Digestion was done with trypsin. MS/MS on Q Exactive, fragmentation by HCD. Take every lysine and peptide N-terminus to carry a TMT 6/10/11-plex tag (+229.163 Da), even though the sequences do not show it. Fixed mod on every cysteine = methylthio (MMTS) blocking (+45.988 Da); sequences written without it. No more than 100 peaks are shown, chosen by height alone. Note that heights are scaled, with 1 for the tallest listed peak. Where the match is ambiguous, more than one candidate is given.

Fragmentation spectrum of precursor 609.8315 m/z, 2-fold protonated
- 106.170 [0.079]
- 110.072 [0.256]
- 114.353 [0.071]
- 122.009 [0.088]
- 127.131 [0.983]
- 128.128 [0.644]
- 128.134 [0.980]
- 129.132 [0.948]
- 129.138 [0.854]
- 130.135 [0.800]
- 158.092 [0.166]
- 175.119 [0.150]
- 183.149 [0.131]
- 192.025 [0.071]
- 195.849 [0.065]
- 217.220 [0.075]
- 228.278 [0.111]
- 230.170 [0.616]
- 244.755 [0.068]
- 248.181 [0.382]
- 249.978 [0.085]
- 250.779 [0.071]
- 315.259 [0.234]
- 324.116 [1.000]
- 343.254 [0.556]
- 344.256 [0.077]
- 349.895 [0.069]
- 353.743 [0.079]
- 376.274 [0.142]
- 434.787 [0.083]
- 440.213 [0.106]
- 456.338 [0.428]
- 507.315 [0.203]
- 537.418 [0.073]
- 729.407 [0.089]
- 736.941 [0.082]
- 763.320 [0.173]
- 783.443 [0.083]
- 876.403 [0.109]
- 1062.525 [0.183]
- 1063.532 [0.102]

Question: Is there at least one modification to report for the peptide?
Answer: No modifications to list.

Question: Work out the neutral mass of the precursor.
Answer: The calculation (m/z − 1.00728) × 2 returns 1217.648 Da.

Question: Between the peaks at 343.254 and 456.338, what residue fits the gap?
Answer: Observed difference: 113.084. Matching residue: leucine or isoleucine (L/I). Residue mass: 113.084.

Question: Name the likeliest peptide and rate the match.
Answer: LLPLNDCR 95%

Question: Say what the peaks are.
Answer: 324.116 -> y2 | 127.131 -> tag reporter | 128.134 -> tag reporter | 129.132 -> tag reporter | 129.138 -> tag reporter | 130.135 -> tag reporter | 128.128 -> tag reporter | 230.170 -> cleaved tag | 343.254 -> b1 | 456.338 -> b2 | 315.259 -> a1 | 763.320 -> y6 | 158.092 -> y1-NH3 | 175.119 -> y1 | 876.403 -> y7 | 440.213 -> int(PLND) | 344.256 -> b1 13C

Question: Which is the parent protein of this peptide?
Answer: Cofilin 2 (CFL2, G1SX37), residues 103 to 110.